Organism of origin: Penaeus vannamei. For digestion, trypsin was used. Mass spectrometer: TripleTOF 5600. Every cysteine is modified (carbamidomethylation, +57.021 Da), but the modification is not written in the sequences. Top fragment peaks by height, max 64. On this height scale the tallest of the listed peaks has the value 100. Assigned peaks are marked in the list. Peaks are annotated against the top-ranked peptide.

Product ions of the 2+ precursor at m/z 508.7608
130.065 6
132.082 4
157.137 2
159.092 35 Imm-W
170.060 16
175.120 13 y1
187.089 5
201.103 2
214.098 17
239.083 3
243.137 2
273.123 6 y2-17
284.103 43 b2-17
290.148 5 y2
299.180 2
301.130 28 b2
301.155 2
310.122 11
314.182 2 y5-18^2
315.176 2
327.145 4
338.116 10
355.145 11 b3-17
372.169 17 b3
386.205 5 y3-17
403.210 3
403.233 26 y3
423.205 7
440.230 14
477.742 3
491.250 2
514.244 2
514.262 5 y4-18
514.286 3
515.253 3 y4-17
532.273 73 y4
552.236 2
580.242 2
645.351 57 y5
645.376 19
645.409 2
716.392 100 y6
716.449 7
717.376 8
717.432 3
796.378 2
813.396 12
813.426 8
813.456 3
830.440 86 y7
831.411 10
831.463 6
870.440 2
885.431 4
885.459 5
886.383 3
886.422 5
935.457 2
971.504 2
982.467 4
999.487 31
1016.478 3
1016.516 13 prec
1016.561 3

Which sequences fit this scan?
WNAIELDR (high)

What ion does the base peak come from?
mz=716.392; ion=y6; description=the last 6 residues (AIELDR), charge 1+

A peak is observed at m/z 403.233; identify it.
The identity of the m/z 403.233 peak is y3: the last 3 residues (LDR), charge 1+.

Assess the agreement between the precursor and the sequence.
A theoretical m/z of 508.7616 puts the error at -1.6 ppm.